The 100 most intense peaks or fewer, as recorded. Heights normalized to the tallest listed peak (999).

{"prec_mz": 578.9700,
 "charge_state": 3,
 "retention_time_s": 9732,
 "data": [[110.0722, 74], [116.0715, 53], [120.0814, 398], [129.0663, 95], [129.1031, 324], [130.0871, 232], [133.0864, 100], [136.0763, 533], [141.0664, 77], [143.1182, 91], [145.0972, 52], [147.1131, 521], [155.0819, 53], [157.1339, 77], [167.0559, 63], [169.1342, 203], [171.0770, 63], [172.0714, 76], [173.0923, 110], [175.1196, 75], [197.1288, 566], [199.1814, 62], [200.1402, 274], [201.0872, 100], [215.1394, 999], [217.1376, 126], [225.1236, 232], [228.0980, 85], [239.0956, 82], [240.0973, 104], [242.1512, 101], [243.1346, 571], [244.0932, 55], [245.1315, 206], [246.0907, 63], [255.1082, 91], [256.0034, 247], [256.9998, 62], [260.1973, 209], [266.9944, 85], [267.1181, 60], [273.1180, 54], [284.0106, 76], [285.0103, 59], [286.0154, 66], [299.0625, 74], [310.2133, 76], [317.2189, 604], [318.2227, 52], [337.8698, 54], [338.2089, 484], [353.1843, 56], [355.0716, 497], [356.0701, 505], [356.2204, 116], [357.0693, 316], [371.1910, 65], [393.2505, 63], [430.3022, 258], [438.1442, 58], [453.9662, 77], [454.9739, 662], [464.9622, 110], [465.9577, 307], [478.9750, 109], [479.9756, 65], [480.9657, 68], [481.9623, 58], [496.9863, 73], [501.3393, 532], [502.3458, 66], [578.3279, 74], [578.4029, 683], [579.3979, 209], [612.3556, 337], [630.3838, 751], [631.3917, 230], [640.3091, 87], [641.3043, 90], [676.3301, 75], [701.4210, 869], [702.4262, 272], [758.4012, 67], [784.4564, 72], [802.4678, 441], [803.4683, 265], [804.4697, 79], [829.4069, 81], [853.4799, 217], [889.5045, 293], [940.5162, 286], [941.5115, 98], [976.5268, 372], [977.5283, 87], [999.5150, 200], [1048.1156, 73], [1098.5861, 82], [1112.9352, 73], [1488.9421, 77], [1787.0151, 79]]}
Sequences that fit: {"ELLMNGTSSTAEAIGLK": "confident, 99%"}
Mods: none
Formula: C73H127N19O27S
Monoisotopic mass: 1733.8870 Da
Precursor mass error: +0.7 ppm
Bonds covered: 12 of 16
Protein match: Double-stranded RNA-binding protein Staufen homolog 2 (STAU2, Q9NUL3)
Order taken from the database: E1-L2, M4-T7
Fragment matches: 215.1394 [a2], 701.4210 [y7], 630.3838 [y6], 317.2189 [y3], 243.1346 [b2], 501.3393 [y5], 147.1131 [y1], 338.2089 [b3-H2O], 802.4678 [y8], 976.5268 [y10], 129.1031 [y1-H2O], 889.5045 [y9], 702.4262 [y7 isotope], 803.4683 [y8 isotope], 430.3022 [y4], 130.0871 [y1-NH3], 225.1236 [b2-H2O], 631.3917 [y6 isotope], 260.1973 [y2], 245.1315 [internal LM], 217.1376 [internal LM-CO], 356.2204 [b3], 173.0923 [internal TA], 242.1512 [internal AIG], 201.0872 [internal AE], 255.1082 [internal NGT-H2O], 977.5283 [y10 isotope], 640.3091 [b6-H2O], 804.4697 [y8 2nd isotope], 172.0714 [internal NG], 784.4564 [y8-H2O], 502.3458 [y5 isotope], 371.1910 [internal EAIG], 246.0907 [internal MN], 273.1180 [internal NGT], 155.0819 [internal TA-H2O], 145.0972 [internal TA-CO], 318.2227 [y3 isotope]

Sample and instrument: Organism(s): Homo sapiens. Recorded for this sample: strain: HEK293T; material: cells; method: Q Exactive, data-dependent MS/MS. Proteolysis was carried out with trypsin. Frag. method: HCD.